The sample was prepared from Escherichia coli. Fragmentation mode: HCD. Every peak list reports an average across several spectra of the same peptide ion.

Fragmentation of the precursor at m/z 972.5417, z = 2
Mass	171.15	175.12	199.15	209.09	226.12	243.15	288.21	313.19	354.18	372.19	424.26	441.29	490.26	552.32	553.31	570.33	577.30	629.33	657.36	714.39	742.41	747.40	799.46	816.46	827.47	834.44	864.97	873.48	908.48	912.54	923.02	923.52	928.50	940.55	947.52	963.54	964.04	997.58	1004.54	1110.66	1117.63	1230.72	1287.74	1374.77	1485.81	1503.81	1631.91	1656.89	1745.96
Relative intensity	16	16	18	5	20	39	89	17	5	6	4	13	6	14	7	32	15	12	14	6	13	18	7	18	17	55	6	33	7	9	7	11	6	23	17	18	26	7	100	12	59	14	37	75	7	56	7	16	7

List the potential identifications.
VVNKESGLLGISGLSSDLR
Chance of being right: 99%

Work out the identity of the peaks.
171.15: a2
175.12: y1
199.15: b2
243.15: internal NK
288.21: y2
313.19: b3
354.18: internal NKE-H2O
372.19: internal NKE
424.26: b4-NH3
441.29: b4
490.26: y4
552.32: b5-H2O
570.33: b5
577.30: y5
657.36: b6
714.39: b7
747.40: y7
799.46: a8
816.46: y16 2+
827.47: b8
834.44: y8
864.97: y17-NH3 2+
873.48: y17 2+
923.02: y18 2+
923.52: b9-NH3
940.55: b9
947.52: y9
963.54: precursor-H2O 2+
964.04: precursor-NH3 2+
997.58: b10
1004.54: y10
1110.66: b11
1117.63: y11
1230.72: y12
1287.74: y13
1374.77: y14
1485.81: y15-H2O
1503.81: y15
1631.91: y16
1656.89: b17
1745.96: y17

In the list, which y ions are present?
y1, y2, y4, y5, y7, y8, y9, y10, y11, y12, y13, y14, y15, y16, y17 and y18.

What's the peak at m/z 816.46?
m/z 816.46 is due to y16 2+, that is, the last 16 residues (KESGLLGISGLSSDLR), charge 2+.

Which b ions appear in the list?
b2, b3, b4, b5, b6, b7, b8, b9, b10, b11 and b17.

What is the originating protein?
Propionate kinase (tdcD, P11868), residues 262 to 280.